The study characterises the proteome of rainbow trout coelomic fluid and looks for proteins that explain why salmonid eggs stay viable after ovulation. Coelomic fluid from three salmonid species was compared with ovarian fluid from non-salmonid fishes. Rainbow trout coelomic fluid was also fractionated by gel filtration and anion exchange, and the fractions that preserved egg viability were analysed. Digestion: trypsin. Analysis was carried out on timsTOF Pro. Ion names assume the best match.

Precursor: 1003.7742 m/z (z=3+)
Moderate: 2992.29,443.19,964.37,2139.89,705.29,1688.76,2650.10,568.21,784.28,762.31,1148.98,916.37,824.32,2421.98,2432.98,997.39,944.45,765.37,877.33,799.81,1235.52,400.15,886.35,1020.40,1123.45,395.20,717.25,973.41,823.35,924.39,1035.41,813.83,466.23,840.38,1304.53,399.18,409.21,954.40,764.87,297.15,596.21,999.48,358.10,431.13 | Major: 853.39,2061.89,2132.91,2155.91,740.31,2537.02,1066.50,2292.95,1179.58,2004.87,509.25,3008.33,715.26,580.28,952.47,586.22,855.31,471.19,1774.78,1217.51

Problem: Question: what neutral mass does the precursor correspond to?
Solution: 3008.301 Da, from (m/z − 1.00728) × 3.

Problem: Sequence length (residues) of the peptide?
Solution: 28 residues in total.

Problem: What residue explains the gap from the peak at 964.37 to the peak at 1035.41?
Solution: Subtraction gives 71.04, which matches the residue mass of alanine (A) (71.04).

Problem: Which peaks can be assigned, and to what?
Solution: 395.20: y3, 509.25: y4, 580.28: y5, 740.31: y6, 853.39: y7, 952.47: y8, 1066.50: y9, 1179.58: y10, 1774.78: y16, 944.45: y17 2+, 705.29: b6, 762.31: b7, 877.33: b8, 964.37: b9, 1035.41: b10, 1235.52: b12, 297.15: b3-H2O, 399.18: b4-NH3, 1217.51: b12-H2O, 1304.53: b13-H2O, 2139.89: b21-NH3

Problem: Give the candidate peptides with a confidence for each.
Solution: QSVTC[Carbamidomethyl]EGDSASLSC[Carbamidomethyl]GSGFINVLC[Carbamidomethyl]ANYGR
P(correct): 0.99

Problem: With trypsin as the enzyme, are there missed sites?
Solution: There are none.

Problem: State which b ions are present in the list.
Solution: b6, b7, b8, b9, b10 and b12.

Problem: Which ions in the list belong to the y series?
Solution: y3, y4, y5, y6, y7, y8, y9, y10, y16 and y17.

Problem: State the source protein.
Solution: Rhamnose-binding lectin-like (LOC113040882, A0A6P6J3Y0, Carassius auratus), residues 35 to 62; number of other genes with the same peptide: 1.